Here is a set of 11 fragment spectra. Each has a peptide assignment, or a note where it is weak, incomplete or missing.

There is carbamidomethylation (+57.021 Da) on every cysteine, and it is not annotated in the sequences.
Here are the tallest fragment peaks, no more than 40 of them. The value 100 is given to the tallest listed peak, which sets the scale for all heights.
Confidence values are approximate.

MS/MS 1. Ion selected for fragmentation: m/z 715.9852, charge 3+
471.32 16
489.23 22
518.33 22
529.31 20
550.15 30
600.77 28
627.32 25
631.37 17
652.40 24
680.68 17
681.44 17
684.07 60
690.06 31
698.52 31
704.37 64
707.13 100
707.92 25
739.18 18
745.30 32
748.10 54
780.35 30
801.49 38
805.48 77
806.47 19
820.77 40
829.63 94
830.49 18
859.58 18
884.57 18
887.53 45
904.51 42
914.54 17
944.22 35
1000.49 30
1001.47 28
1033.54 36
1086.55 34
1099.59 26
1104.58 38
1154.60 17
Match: GSDTGAYQCMSENSEGVLLK
Conf.: fairly confident
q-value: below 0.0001; Order not fixed by the main ion series: G1-A6, C9-E12, N13-E15, G16-V17
Assigned peaks: 489.23 (b6), 529.31 (y5), 652.40 (b7), 684.07 (y12^2), 748.10 (y13^2), 780.35 (b8), 829.63 (y14^2), 859.58 (y8), 884.57 (y16-H2O^2), 887.53 (b17^2), 944.22 (y17^2 or b18^2), 1000.49 (b19^2)

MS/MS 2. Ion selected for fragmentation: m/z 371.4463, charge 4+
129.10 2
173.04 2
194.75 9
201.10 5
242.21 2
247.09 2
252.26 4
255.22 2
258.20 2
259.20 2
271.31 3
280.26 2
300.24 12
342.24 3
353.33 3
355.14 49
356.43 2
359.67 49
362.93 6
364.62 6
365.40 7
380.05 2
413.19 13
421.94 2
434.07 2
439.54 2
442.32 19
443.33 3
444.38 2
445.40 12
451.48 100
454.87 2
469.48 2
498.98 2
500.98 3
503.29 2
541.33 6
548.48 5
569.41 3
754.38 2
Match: MDVHGTLPEDLKK
Conf.: confident
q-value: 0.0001; Order not fixed by the main ion series: D2-V3, G5-L7, P8-E9, L11-K13
Assigned peaks: 194.75 (y3^2), 252.26 (y4^2), 258.20 (y2-NH3), 365.40 (y6^2), 445.40 (y12-H2O^3), 451.48 (y12^3), 500.98 (y9^2), 548.48 (b10^2), 569.41 (y10^2), 754.38 (b7)

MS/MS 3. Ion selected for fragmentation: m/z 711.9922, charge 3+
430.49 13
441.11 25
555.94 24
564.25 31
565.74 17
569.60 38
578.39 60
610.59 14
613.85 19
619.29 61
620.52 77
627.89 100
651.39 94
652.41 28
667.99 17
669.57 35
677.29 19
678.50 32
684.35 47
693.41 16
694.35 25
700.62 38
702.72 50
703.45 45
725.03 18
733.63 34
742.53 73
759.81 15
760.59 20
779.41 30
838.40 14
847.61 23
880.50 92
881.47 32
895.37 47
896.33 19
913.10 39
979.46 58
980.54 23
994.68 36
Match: NGHNENDNPYVTQPIMYK
Conf.: confident
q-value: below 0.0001; Order not fixed by the main ion series: N1-D7, P9-Y10, P14-M16
Assigned peaks: 441.11 (y3 or y7^2), 578.39 (b10^2), 620.52 (y10^2), 627.89 (b11^2), 651.39 (y5), 652.41 (y5 M+1), 677.29 (y11^2), 678.50 (b12^2), 742.53 (b13^2), 779.41 (y6), 838.40 (b15-H2O^2), 847.61 (b15^2 or y14-H2O^2), 880.50 (y7), 881.47 (y7 M+1), 895.37 (b8), 896.33 (b8 M+1), 913.10 (b16^2), 979.46 (y8), 980.54 (y8 M+1), 994.68 (b17^2)

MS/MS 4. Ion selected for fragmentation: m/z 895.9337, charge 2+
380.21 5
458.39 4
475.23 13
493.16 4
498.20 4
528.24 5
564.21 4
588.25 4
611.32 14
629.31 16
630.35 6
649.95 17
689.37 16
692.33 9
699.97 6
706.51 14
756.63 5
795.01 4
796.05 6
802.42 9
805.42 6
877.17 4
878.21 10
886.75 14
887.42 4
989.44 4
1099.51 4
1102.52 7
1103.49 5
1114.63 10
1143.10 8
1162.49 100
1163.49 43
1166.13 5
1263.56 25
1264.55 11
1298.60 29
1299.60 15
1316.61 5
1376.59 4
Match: AEVDLTPEMIQSGSWK
Conf.: fairly confident
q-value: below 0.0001; Order not fixed by the main ion series: A1-E2, V3-D4, P7-M9, S12-K16
Assigned peaks: 528.24 (b5), 564.21 (y5), 611.32 (b6-H2O), 629.31 (b6), 630.35 (b6 M+1), 692.33 (y6), 796.05 (y14^2), 805.42 (y7), 886.75 (parent-H2O^2), 1099.51 (b10), 1162.49 (y10), 1163.49 (y10 M+1), 1263.56 (y11), 1264.55 (y11 M+1), 1376.59 (y12)

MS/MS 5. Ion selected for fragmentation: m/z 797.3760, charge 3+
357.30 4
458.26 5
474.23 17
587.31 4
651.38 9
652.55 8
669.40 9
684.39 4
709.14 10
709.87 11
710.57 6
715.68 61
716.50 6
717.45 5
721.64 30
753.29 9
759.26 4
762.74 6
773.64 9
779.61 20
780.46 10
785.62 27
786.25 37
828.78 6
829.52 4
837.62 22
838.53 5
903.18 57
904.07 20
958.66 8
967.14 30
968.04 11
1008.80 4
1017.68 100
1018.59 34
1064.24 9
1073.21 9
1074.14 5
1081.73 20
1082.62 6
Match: DLQTQMQELQEDLDAEKEAR
Conf.: confident
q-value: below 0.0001; Species: Magallana gigas; Order not fixed by the main ion series: L9-E18, A19-R20
Assigned peaks: 458.26 (b4), 709.14 (y12^2), 721.64 (y18^3 or b12-H2O^2), 759.26 (y19^3), 773.64 (y13^2), 837.62 (y14^2), 903.18 (y15^2), 967.14 (y16^2), 1017.68 (y17^2), 1064.24 (b18-H2O^2), 1073.21 (b18^2), 1081.73 (y18^2)

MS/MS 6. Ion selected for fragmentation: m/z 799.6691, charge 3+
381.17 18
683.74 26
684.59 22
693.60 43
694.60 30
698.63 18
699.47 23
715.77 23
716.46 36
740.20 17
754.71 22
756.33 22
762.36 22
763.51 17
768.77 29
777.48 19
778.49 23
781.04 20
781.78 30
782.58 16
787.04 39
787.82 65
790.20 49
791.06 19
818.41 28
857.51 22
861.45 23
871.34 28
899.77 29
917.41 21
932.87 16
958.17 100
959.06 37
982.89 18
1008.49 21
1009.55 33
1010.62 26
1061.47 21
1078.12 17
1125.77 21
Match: EISPATYVCSGETMDGEMYEK
Conf.: fairly confident
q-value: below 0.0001; Order not fixed by the main ion series: E1-I2, S3-T6, C9-T13, G16-Y19, E20-K21
Assigned peaks: 698.63 (b13^2), 756.33 (y6), 762.36 (b7), 768.77 (y13^2), 818.41 (y14^2), 861.45 (b8), 871.34 (y7), 899.77 (y15^2), 1061.47 (b19^2), 1078.12 (y19^2)

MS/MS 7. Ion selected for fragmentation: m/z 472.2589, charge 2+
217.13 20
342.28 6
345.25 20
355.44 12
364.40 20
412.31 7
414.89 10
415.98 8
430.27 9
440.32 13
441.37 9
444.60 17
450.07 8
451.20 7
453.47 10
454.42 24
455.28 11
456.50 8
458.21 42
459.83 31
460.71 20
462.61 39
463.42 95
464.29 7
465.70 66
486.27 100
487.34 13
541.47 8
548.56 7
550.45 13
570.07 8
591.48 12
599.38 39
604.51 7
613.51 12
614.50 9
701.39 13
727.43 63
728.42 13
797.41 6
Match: TDQIPIEK
Conf.: confident
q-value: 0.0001; Order not fixed by the main ion series: T1-D2, P5-E7
Assigned peaks: 217.13 (b2), 345.25 (b3), 364.40 (y6^2), 430.27 (a4), 458.21 (b4), 463.42 (parent-H2O^2), 486.27 (y4), 487.34 (y4 M+1), 599.38 (y5), 727.43 (y6), 728.42 (y6 M+1), 797.41 (b7)

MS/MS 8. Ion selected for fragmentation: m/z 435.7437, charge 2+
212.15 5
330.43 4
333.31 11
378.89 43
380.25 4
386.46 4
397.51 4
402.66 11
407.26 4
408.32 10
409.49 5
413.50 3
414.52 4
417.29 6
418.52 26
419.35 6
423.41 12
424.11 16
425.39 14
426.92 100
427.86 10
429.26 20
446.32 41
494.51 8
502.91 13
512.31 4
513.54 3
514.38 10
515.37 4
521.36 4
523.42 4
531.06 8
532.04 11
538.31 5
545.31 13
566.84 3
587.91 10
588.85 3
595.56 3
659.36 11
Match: NPNVISAR
Conf.: confident
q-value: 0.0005; Order not fixed by the main ion series: S6-R8
Assigned peaks: 212.15 (b2), 333.31 (y3), 378.89 (y7^2), 407.26 (b4-H2O), 408.32 (b4-NH3), 425.39 (b4), 426.92 (parent-H2O^2), 429.26 (y4-NH3), 446.32 (y4), 521.36 (b5-NH3), 538.31 (b5), 545.31 (y5), 659.36 (y6)

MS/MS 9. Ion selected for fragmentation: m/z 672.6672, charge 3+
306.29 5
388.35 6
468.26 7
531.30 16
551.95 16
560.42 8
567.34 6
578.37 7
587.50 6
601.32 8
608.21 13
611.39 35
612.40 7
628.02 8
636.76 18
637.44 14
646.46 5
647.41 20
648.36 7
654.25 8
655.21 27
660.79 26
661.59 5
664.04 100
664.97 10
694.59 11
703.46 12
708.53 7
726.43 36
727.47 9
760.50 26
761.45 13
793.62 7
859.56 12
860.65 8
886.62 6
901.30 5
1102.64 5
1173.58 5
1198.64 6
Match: SEGTILNTNSSSVDPPAAQK
Conf.: tentative
Assigned peaks: 306.29 (y6^2), 587.50 (b12-H2O^2), 601.32 (b6), 611.39 (y6), 612.40 (y6 M+1), 636.76 (b13-H2O^2), 694.59 (b14-H2O^2), 703.46 (b14^2), 726.43 (y7), 727.47 (y7 M+1), 1173.58 (b12-H2O)

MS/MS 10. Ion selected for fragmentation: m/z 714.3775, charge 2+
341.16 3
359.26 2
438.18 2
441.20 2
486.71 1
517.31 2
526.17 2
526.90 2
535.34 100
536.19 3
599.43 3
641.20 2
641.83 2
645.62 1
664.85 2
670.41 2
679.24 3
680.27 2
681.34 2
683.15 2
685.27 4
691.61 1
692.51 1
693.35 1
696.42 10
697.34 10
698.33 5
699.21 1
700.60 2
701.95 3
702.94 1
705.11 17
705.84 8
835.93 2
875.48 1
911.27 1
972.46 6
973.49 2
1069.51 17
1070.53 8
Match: AGTEPPGTTVTQIR
Conf.: fairly confident
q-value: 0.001; Order not fixed by the main ion series: A1-E4, P6-V10, T11-R14
Assigned peaks: 341.16 (b4-H2O), 517.31 (y4), 535.34 (y10^2), 599.43 (y5-NH3), 705.11 (parent-H2O^2), 972.46 (y9), 973.49 (y9 M+1), 1069.51 (y10), 1070.53 (y10 M+1)

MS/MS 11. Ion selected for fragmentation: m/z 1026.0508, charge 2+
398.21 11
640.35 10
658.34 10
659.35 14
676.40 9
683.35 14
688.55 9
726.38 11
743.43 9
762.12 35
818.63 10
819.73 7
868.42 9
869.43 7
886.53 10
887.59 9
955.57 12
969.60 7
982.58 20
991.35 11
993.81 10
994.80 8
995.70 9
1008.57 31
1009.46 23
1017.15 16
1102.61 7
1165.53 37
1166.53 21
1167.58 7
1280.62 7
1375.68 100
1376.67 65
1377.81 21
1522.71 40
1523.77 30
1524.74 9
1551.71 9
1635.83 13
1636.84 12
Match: NSTIIFPLPINM[+15.9949]LSSIM[+15.9949]K
Conf.: fairly confident
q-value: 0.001; Order not fixed by the main ion series: N1-I4, P7-L8, P9-K18
Assigned peaks: 398.21 (b4-H2O), 658.34 (b6-H2O), 659.35 (b6-NH3), 676.40 (b6), 688.55 (y12^2), 762.12 (y13^2), 818.63 (y14^2), 868.42 (b8-H2O), 886.53 (b8), 955.57 (y8 or a9), 1017.15 (parent-H2O^2), 1165.53 (y10), 1166.53 (y10 M+1), 1375.68 (y12), 1376.67 (y12 M+1), 1522.71 (y13), 1523.77 (y13 M+1), 1635.83 (y14), 1636.84 (y14 M+1)

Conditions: Sample: Magallana gigas. Gill mitochondria isolated; total proteins separated by 1D PAGE and in-gel trypsin digested (LTQ Orbitrap Classic), or phosphoproteins enriched with Pro-Q Diamond, short 1D PAGE cleanup, in-gel digestion, StageTips; C18 nanoLC, data-dependent CID MS/MS on LTQ Orbitrap Velos. The proteins were cleaved with trypsin. Fragment masses are of low resolution, good to about 0.5 m/z.